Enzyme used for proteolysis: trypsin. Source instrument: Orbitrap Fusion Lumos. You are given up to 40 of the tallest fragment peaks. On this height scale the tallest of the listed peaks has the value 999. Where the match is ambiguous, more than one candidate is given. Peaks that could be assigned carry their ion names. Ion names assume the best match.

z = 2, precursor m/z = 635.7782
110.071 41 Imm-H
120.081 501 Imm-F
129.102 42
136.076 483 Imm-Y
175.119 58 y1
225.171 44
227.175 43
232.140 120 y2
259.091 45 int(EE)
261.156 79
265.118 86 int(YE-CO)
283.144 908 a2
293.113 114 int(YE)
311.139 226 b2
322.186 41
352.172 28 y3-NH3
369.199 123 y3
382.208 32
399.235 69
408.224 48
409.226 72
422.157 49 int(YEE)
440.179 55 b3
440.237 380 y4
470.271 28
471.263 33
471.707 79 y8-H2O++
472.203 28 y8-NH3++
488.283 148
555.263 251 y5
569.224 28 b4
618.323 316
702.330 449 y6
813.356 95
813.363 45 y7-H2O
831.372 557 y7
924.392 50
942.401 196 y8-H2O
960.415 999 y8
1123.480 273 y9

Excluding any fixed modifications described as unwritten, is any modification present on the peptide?
Nope.

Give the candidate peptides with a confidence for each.
1. FYEEFDAHGR (prob. 99%)

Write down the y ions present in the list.
y1, y2, y3, y4, y5, y6, y7, y8 and y9.